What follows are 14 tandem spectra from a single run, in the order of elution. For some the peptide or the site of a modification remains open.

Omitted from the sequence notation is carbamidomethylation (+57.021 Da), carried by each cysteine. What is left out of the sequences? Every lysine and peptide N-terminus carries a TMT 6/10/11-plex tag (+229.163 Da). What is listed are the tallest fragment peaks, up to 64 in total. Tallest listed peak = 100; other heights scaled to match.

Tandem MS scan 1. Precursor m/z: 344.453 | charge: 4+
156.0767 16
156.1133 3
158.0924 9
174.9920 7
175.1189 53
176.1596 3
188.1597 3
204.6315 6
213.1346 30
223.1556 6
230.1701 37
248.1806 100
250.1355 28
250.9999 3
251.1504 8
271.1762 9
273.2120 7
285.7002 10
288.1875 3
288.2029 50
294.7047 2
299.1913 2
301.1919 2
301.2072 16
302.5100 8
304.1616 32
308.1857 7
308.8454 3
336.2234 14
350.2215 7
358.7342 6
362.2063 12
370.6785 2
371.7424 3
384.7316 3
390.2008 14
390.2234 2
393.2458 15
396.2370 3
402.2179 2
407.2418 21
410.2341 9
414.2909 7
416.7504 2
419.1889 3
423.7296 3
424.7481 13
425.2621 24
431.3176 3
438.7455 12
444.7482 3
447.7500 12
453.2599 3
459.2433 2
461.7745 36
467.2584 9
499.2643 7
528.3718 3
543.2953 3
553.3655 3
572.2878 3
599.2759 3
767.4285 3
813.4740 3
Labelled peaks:
- y1 +R, 175.1189
- y2 +L, 288.2029
- y3 +H, 425.2621
- y3^2+, 213.1346
- b1 +A, 301.2072
- b2 +L, 414.2909
- b3^2+ +R, 285.7002
- b4^2+ +E, 350.2215
- b5 +N, 813.4740
- b5^2+, 407.2418
- y1-17, 158.0924
- y2-17, 271.1762
- b3-17, 553.3655
- b6-17^2+, 467.2584
- a1, 273.2120
- whole tag, 230.1701
Best candidate: ALRENHHLR [firm]
Share of listed intensity explained: 40%
From protein: DNA primase large subunit (PRIM2, P49643)
Residues: 294-302

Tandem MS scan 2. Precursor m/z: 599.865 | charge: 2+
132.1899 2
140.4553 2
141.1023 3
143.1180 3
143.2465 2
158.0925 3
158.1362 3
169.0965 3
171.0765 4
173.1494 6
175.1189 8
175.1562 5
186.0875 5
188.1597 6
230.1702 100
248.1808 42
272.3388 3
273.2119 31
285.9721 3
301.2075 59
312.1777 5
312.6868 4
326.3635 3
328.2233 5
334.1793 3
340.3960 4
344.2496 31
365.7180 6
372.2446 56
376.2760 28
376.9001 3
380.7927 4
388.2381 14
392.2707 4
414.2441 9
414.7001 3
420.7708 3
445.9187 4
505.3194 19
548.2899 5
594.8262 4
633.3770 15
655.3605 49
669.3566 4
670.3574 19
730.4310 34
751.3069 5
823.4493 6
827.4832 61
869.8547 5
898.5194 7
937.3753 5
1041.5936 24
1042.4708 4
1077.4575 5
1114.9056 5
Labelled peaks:
- y1 +K, 376.2760
- y2 +E, 505.3194
- y4 +QP, 730.4310
- y4^2+, 365.7180
- y5 +P, 827.4832
- y5^2+, 414.2441
- y6 +A, 898.5194
- b1 +A, 301.2075
- b2 +A, 372.2446
- b6, 823.4493
- a1, 273.2119
- a2, 344.2496
- int AP-28, 141.1023
- int AP, 169.0965
- whole tag, 230.1702
Best candidate: AAPQPEK [tentative]; AAPPQEK [speculative]

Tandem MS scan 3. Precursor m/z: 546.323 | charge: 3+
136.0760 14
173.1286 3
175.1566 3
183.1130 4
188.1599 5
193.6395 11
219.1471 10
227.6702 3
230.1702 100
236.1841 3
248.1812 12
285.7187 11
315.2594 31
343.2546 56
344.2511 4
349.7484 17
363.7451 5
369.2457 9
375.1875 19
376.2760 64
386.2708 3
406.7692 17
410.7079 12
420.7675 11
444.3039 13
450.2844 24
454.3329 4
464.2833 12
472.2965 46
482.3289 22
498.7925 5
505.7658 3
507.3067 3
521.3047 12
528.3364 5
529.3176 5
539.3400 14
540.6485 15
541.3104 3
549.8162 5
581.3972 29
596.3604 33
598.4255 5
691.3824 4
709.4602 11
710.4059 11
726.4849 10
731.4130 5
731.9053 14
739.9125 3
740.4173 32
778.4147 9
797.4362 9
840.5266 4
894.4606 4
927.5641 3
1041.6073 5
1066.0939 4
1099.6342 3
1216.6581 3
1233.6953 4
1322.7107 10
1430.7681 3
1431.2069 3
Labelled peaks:
- y1 +K, 376.2760
- y2 +Y, 539.3400
- y3 +G, 596.3604
- y4 +N, 710.4059
- y5 +S, 797.4362
- b1 +R, 386.2708
- b1^2+, 193.6395
- b3 +IV, 598.4255
- b4 +Q, 726.4849
- b4^2+, 363.7451
- b5 +N, 840.5266
- b5^2+, 420.7675
- b6 +S, 927.5641
- b6^2+, 464.2833
- b7 +N, 1041.6073
- b7^2+, 521.3047
- b8^2+ +G, 549.8162
- y6-17, 894.4606
- b2-17, 482.3289
- b3-17, 581.3972
- b4-17, 709.4602
- p-17^3+, 540.6485
- imm Y, 136.0760
- whole tag, 230.1702
Best candidate: RIVQNSNGYK [firm]
Share of listed intensity explained: 49%
From protein: UDP-glucose 6-dehydrogenase (UGDH, O60701)
Residues: 115-124

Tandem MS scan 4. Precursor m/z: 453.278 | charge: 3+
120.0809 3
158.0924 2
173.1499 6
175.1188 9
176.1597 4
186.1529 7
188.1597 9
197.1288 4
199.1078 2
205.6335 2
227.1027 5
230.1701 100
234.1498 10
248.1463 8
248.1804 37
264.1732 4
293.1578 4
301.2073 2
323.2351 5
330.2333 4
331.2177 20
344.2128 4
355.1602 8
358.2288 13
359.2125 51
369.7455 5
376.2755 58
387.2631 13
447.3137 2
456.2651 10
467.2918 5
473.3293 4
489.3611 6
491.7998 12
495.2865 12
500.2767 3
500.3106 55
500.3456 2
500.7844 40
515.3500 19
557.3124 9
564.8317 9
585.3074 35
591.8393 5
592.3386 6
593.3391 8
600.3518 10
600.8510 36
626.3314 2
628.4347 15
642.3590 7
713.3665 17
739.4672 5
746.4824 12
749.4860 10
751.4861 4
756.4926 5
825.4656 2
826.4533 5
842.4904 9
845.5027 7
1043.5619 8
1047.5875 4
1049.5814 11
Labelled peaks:
- y1 +K, 376.2755
- y3^2+ +LR, 323.2351
- y4^2+ +Q, 387.2631
- y6^2+ +PE, 500.3106
- b1 +E, 359.2125
- b2 +P, 456.2651
- b3 +E, 585.3074
- b4 +Q, 713.3665
- b5 +L, 826.4533
- y2-17, 515.3500
- y3-17, 628.4347
- y4-17, 756.4926
- y6-17^2+, 491.7998
- a1, 331.2177
- a3, 557.3124
- int PE-28, 199.1078
- int PE, 227.1027
- int PEQ, 355.1602
- whole tag, 230.1701
Best candidate: EPEQLRK [firm]
Share of listed intensity explained: 55%

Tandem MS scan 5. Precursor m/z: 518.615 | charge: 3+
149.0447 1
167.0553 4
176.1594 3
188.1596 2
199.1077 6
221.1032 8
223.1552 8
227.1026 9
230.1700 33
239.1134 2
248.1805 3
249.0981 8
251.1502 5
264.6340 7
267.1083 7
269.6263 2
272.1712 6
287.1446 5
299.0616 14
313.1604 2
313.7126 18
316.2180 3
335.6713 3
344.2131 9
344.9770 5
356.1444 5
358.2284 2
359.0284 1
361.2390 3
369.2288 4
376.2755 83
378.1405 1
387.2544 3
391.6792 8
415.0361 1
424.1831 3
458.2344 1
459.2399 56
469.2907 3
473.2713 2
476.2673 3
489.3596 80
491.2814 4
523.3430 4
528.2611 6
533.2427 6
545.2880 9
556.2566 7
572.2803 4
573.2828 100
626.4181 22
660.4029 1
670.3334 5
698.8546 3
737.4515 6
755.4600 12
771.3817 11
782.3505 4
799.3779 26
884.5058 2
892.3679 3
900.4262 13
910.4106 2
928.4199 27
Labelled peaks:
- y1 +K, 376.2755
- y2 +L, 489.3596
- y3 +H, 626.4181
- y3^2+, 313.7126
- y4 +E, 755.4600
- y5 +E, 884.5058
- y6^2+ +P, 491.2814
- b1 +N, 344.2131
- b2 +D, 459.2399
- b3 +N, 573.2828
- b4 +P, 670.3334
- b5 +E, 799.3779
- b6 +E, 928.4199
- b7^2+ +H, 533.2427
- y4-18, 737.4515
- y4-18^2+, 369.2288
- b3-17, 556.2566
- b5-17, 782.3505
- b6-18, 910.4106
- a1, 316.2180
- a3, 545.2880
- a5, 771.3817
- a6, 900.4262
- int PE-28, 199.1077
- int HL-28, 223.1552
- int PE, 227.1026
- int EH-28, 239.1134
- int EH-18, 249.0981
- int HL, 251.1502
- int EH, 267.1083
- int PEE, 356.1444
- whole tag, 230.1700
Best candidate: NDNPEEHLK [firm]
Share of listed intensity explained: 83%
From protein: Transport and Golgi organization protein 1 homolog (MIA3, Q5JRA6)
Residues: 855-863

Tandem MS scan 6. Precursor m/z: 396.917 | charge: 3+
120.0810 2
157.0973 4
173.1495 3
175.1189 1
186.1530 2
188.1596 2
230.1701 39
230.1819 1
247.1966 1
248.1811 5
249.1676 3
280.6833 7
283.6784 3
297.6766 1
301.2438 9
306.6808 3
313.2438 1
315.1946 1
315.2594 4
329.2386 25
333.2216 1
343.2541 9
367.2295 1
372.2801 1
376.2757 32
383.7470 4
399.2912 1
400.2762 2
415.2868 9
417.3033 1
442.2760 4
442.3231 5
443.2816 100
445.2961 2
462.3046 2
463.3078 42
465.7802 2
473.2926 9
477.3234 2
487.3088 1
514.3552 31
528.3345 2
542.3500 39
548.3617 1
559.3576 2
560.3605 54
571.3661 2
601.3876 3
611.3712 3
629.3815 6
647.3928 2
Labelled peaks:
- y1 +K, 376.2757
- y2 +S, 463.3078
- y3 +P, 560.3605
- y3^2+, 280.6833
- y4 +S, 647.3928
- b1 +V, 329.2386
- b2 +N, 443.2816
- b3 +V, 542.3500
- b4 +S, 629.3815
- y2-18, 445.2961
- y4-18^2+, 315.1946
- b4-18, 611.3712
- a1, 301.2438
- a2, 415.2868
- a3, 514.3552
- a4, 601.3876
- whole tag, 230.1701
Best candidate: VNVSPSK [firm]
Share of listed intensity explained: 82%
From protein: HLA class II histocompatibility antigen, DP beta 1 chain (HLA-DPB1, P04440)
Residues: 126-132

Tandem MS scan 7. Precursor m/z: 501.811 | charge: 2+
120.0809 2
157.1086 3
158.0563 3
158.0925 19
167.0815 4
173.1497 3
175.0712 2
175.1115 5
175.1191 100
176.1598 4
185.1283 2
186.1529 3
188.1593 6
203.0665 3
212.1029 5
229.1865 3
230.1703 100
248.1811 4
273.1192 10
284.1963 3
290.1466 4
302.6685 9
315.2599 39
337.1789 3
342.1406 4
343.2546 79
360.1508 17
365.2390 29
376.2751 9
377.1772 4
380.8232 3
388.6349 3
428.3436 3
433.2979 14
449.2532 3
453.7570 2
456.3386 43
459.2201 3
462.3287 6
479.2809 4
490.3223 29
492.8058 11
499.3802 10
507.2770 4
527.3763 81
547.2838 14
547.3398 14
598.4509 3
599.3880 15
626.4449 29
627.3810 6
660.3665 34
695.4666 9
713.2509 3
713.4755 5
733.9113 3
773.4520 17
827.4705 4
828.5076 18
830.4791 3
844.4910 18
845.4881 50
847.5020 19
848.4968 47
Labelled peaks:
- y1 +R, 175.1191
- y2 +D, 290.1466
- y3 +S, 377.1772
- y5 +AV, 547.2838
- y6 +L, 660.3665
- b1 +L, 343.2546
- b2 +L, 456.3386
- b3 +A, 527.3763
- b4 +V, 626.4449
- b5 +S, 713.4755
- b6 +D, 828.5076
- y1-18, 157.1086
- y1-17, 158.0925
- y2-17, 273.1192
- y3-17, 360.1508
- y4-17, 459.2201
- b5-18, 695.4666
- a1, 315.2599
- a2, 428.3436
- a3, 499.3802
- a4, 598.4509
- p-18^2+, 492.8058
- int SD-28, 175.0712
- int LA, 185.1283
- int SD, 203.0665
- int LAV, 284.1963
- whole tag, 230.1703
Best candidate: LLAVSDR [firm]
Share of listed intensity explained: 64%
From protein: Presequence protease, mitochondrial (PITRM1, Q5JRX3)
Residues: 1001-1007

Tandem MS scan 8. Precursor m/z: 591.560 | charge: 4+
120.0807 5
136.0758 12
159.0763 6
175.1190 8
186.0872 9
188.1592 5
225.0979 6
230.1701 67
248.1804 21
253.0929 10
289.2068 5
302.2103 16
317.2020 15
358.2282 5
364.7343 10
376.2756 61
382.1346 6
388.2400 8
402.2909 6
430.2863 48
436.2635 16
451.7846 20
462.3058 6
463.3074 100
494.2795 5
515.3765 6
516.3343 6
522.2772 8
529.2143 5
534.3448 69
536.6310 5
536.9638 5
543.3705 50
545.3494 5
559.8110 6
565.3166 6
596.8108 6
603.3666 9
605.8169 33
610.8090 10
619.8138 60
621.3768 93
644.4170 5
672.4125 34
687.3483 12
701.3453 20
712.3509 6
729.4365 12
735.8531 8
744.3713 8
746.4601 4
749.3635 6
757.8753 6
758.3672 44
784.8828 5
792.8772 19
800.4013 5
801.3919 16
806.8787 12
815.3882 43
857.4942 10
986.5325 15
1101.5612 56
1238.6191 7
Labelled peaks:
- y1 +K, 376.2756
- y2 +S, 463.3074
- y3 +A, 534.3448
- y4 +S, 621.3768
- b1 +S, 317.2020
- b2 +L, 430.2863
- b3 +L, 543.3705
- b4 +E, 672.4125
- b5 +G, 729.4365
- b6 +Q, 857.4942
- b7 +E, 986.5325
- b8 +D, 1101.5612
- b9 +H, 1238.6191
- b9^2+, 619.8138
- b10^2+ +Y, 701.3453
- b11^2+ +N, 758.3672
- b12^2+ +N, 815.3882
- y3-18, 516.3343
- y4-18, 603.3666
- b9-18^2+, 610.8090
- b11-18^2+, 749.3635
- b12-17^2+, 806.8787
- a1, 289.2068
- a2, 402.2909
- a3, 515.3765
- a4, 644.4170
- int SA, 159.0763
- int GQ, 186.0872
- int DH-28, 225.0979
- int DH, 253.0929
- int EDH, 382.1346
- int HYNN, 529.2143
- imm Y, 136.0758
- whole tag, 230.1701
Best candidate: SLLEGQEDHYNNLSASK [firm]
Share of listed intensity explained: 76%
From protein: Keratin, type I cytoskeletal 19 (KRT19, P08727)
Residues: 382-398

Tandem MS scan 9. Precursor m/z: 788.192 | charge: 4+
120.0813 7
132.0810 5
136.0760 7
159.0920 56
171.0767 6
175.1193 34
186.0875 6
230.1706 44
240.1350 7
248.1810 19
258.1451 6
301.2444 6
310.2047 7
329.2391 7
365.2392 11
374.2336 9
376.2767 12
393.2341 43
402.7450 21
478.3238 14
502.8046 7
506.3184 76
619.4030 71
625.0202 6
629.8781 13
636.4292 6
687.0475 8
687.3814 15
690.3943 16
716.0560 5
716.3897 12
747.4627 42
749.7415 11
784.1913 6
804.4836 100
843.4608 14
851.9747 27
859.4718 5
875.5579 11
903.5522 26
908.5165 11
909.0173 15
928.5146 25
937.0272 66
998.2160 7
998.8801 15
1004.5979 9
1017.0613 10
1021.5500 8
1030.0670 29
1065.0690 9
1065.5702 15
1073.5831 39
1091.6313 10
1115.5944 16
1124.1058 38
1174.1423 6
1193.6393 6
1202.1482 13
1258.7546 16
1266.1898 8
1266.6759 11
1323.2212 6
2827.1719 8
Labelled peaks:
- y1 +R, 175.1193
- y6, 690.3943
- y9 +PNK, 1258.7546
- y9^2+, 629.8781
- y13^2+, 851.9747
- y14^2+ +L, 908.5165
- y15^2+ +G, 937.0272
- y15^3+, 625.0202
- y16^2+ +W, 1030.0670
- y16^3+, 687.0475
- y17^2+ +S, 1073.5831
- y17^3+, 716.0560
- y18^2+ +T, 1124.1058
- y18^3+, 749.7415
- y20^2+ +GV, 1202.1482
- y21^2+ +Q, 1266.1898
- b1 +Y, 393.2341
- b2 +I, 506.3184
- b3 +L, 619.4030
- b4 +Q, 747.4627
- b5 +G, 804.4836
- b6 +V, 903.5522
- b7 +T, 1004.5979
- b8 +S, 1091.6313
- y13-17^2+, 843.4608
- y15-17^2+, 928.5146
- y16-17^2+, 1021.5500
- y17-17^2+, 1065.0690
- y18-17^2+, 1115.5944
- y20-17^2+, 1193.6393
- a1, 365.2392
- a2, 478.3238
- a6, 875.5579
- int QG, 186.0875
- int GVT-18, 240.1350
- int GVT, 258.1451
- imm Y, 136.0760
- imm W, 159.0920
- whole tag, 230.1706
- y16^3+ M+1, 687.3814
- y17^3+ M+1, 716.3897
- y14^2+ M+1, 909.0173
- y17-17^2+ M+1, 1065.5702
Best candidate: YILQGVTSWGLGCARPNKPGVYVR [firm]
Share of listed intensity explained: 84%
From protein: Plasminogen (PLG, P00747)
Residues: 772-795

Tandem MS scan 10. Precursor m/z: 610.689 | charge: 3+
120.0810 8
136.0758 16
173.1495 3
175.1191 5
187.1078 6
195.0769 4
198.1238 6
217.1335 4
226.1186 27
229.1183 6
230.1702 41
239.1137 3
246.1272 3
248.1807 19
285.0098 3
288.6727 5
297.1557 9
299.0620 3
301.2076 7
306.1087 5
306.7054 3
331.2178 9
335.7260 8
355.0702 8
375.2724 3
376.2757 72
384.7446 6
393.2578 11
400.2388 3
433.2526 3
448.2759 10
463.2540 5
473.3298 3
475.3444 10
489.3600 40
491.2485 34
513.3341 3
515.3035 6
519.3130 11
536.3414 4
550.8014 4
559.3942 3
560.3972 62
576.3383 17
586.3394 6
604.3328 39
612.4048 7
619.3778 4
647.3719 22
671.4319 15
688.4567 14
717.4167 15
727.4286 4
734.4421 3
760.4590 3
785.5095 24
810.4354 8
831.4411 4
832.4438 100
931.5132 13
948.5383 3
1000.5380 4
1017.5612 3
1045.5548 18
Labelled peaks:
- y1 +K, 376.2757
- y2 +L, 489.3600
- y3 +A, 560.3972
- y4 +Q, 688.4567
- y5 +P, 785.5095
- y5^2+, 393.2578
- b1 +T, 331.2178
- b2 +C, 491.2485
- b3 +I, 604.3328
- b4 +L, 717.4167
- b5 +D, 832.4438
- b6 +V, 931.5132
- b7 +N, 1045.5548
- y4-17, 671.4319
- y5-17^2+, 384.7446
- a2, 463.2540
- a3, 576.3383
- a7, 1017.5612
- int PQ-28, 198.1238
- int PQ, 226.1186
- int LD, 229.1183
- int PQA, 297.1557
- whole tag, 230.1702
Best candidate: TCILDVNPQALK [firm]
Share of listed intensity explained: 70%
From protein: Protein PALS2 (PALS2, Q9NZW5)
Residues: 431-442

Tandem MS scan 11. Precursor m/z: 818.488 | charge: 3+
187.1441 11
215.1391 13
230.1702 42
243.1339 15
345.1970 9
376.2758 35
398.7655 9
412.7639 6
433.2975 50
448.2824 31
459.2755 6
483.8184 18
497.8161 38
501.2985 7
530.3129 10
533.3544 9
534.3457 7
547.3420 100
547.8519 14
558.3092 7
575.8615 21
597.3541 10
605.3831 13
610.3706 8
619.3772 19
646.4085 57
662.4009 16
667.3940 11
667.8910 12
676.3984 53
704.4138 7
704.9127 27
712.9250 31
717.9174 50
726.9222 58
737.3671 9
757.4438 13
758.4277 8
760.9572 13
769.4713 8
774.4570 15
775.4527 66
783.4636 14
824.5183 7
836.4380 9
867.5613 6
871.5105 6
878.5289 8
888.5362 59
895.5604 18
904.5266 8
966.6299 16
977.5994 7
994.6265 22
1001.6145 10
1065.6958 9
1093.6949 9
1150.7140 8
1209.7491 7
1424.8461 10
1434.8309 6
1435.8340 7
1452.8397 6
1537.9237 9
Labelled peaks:
- y1 +K, 376.2758
- y2 +G, 433.2975
- y3 +N, 547.3420
- y4 +V, 646.4085
- y5 +E, 775.4527
- y6 +I, 888.5362
- y7 +I, 1001.6145
- b1 +D, 345.1970
- b2 +R, 501.2985
- b5 +LPL, 824.5183
- b5^2+, 412.7639
- b6 +A, 895.5604
- b6^2+, 448.2824
- b7 +V, 994.6265
- b7^2+, 497.8161
- b8 +V, 1093.6949
- b9 +G, 1150.7140
- b9^2+, 575.8615
- b10^2+ +S, 619.3772
- b11^2+ +N, 676.3984
- b12 +T, 1452.8397
- b12^2+, 726.9222
- b13^2+ +I, 783.4636
- b15^2+ +IE, 904.5266
- y3-17, 530.3129
- y5-18, 757.4438
- y5-17, 758.4277
- y6-17, 871.5105
- b3-17, 597.3541
- b6-17, 878.5289
- b7-17, 977.5994
- b10-18^2+, 610.3706
- b11-18^2+, 667.3940
- b11-17^2+, 667.8910
- b12-18, 1434.8309
- b12-18^2+, 717.9174
- b13-18^2+, 774.4570
- a6, 867.5613
- a7, 966.6299
- a8, 1065.6958
- a12, 1424.8461
- int TI-28, 187.1441
- int TI, 215.1391
- int IE, 243.1339
- whole tag, 230.1702
- b12-18 M+1, 1435.8340
Best candidate: DRLPLAVVGSNTIIEVNGK [firm]
Share of listed intensity explained: 82%
From protein: Septin-7 (SEPTIN7, Q16181)
Residues: 242-260

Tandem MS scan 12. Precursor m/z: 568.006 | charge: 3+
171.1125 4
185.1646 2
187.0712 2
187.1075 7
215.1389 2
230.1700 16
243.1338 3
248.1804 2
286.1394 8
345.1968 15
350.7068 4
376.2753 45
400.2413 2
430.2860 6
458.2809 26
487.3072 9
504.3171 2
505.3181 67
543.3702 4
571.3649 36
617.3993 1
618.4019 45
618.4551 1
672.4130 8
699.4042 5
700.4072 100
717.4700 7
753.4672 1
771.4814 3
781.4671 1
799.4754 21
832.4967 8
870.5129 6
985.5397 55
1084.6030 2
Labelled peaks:
- y1 +K, 376.2753
- y2 +E, 505.3181
- y3 +L, 618.4019
- y4 +V, 717.4700
- y5 +D, 832.4967
- b1 +D, 345.1968
- b2 +L, 458.2809
- b3 +L, 571.3649
- b4 +E, 700.4072
- b5 +V, 799.4754
- b6 +A, 870.5129
- b7 +D, 985.5397
- b8 +V, 1084.6030
- y2-18, 487.3072
- b5-18, 781.4671
- a2, 430.2860
- a3, 543.3702
- a4, 672.4130
- a5, 771.4814
- int VA, 171.1125
- int AD, 187.0712
- int LE-28, 215.1389
- int LE, 243.1338
- int VAD, 286.1394
- whole tag, 230.1700
Best candidate: DLLEVADVLEK [firm]
Share of listed intensity explained: 94%
From protein: GrpE protein homolog 1, mitochondrial (GRPEL1, Q9HAV7)
Residues: 110-120

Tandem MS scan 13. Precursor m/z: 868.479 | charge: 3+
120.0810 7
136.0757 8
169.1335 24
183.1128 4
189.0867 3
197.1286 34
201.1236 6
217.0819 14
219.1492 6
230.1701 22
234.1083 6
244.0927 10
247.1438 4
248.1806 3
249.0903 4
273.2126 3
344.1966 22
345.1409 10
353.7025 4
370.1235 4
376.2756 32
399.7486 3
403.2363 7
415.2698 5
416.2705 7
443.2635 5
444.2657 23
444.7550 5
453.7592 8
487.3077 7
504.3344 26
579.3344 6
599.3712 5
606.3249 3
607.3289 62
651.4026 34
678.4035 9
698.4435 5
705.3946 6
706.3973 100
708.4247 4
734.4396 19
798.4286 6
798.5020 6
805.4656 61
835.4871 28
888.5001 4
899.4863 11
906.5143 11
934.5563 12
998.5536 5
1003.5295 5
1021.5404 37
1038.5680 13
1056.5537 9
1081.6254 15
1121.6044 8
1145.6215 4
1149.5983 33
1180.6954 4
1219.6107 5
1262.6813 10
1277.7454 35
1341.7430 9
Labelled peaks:
- y1 +K, 376.2756
- y2 +Q, 504.3344
- y3 +F, 651.4026
- y5 +TM(ox), 899.4863
- y6 +V, 998.5536
- y7 +F, 1145.6215
- y9 +PV, 1341.7430
- b2 +DV, 444.2657
- b3 +Y, 607.3289
- b4 +V, 706.3973
- b5 +V, 805.4656
- b6 +T, 906.5143
- b7 +D, 1021.5404
- b8 +Q, 1149.5983
- b9 +I, 1262.6813
- y2-17, 487.3077
- y4-64, 734.4396
- y5-64, 835.4871
- y6-64, 934.5563
- y7-64, 1081.6254
- y8-64, 1180.6954
- y9-64, 1277.7454
- y17-17^2+, 1121.6044
- b6-18, 888.5001
- b7-18, 1003.5295
- a2, 416.2705
- a3, 579.3344
- a4, 678.4035
- int PV-28, 169.1335
- int VT-18, 183.1128
- int TD-28, 189.0867
- int PV, 197.1286
- int VT, 201.1236
- int TD, 217.0819
- int VF-28, 219.1492
- int DQ, 244.0927
- int VF, 247.1438
- int TM(ox), 249.0903
- int PVF, 344.1966
- int TDQ, 345.1409
- int PVFV, 443.2635
- imm F, 120.0810
- imm Y, 136.0757
- whole tag, 230.1701
Best candidate: DVYVVTDQIPVFVTM(ox)FQK [firm]
Share of listed intensity explained: 88%
From protein: Transmembrane glycoprotein NMB (GPNMB, Q14956)
Residues: 228-245

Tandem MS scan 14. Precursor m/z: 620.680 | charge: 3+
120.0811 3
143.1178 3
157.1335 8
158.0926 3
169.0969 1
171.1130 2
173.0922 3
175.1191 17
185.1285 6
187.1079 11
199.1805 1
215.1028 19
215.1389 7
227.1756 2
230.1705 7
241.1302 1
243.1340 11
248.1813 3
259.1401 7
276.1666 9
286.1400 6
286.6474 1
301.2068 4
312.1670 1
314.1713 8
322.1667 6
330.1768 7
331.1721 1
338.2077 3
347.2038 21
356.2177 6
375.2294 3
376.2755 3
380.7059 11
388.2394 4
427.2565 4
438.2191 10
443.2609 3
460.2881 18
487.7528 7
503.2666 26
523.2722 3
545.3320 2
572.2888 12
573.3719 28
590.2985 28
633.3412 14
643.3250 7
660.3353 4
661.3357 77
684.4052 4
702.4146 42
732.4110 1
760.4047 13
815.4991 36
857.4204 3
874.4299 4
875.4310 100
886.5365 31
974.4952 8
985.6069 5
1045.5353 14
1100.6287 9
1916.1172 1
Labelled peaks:
- y1 +R, 175.1191
- y2 +T, 276.1666
- y3 +A, 347.2038
- y4 +L, 460.2881
- y5 +I, 573.3719
- y6 +E, 702.4146
- y7 +I, 815.4991
- y8 +A, 886.5365
- y9 +V, 985.6069
- y10 +D, 1100.6287
- b1 +A, 301.2068
- b2 +S, 388.2394
- b3 +D, 503.2666
- b4 +S, 590.2985
- b5 +A, 661.3357
- b6 +V, 760.4047
- b7 +D, 875.4310
- b8 +V, 974.4952
- b9 +A, 1045.5353
- y1-17, 158.0926
- y2-17, 259.1401
- y3-17, 330.1768
- y4-17, 443.2609
- y6-18, 684.4052
- b4-18, 572.2888
- b5-18, 643.3250
- b7-18, 857.4204
- a5, 633.3412
- a6, 732.4110
- int AV-28, 143.1178
- int AI-28, 157.1335
- int AV, 171.1130
- int AT, 173.0922
- int AI, 185.1285
- int VD-28, 187.1079
- int IL-28, 199.1805
- int VD, 215.1028
- int IE-28, 215.1389
- int IL, 227.1756
- int IE, 243.1340
- int AVD, 286.1400
- int VDV, 314.1713
- int IEI-18, 338.2077
- int IEI, 356.2177
- int AIEI, 427.2565
- whole tag, 230.1705
Best candidate: ASDSAVDVAIEILATR [firm]
Share of listed intensity explained: 91%
From protein: Annexin A9 (ANXA9, O76027)
Residues: 128-143

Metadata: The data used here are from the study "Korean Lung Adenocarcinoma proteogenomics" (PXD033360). This sample is of Homo sapiens origin. Conditions of this sample: material: lung tissue; clinical group: never-smoker lung adenocarcinoma without EGFR or ALK alteration; extract: tryptic peptides, high-pH reversed-phase fraction, global proteome; fraction: 12. Digestion: trypsin. These are HCD spectra acquired on Q Exactive.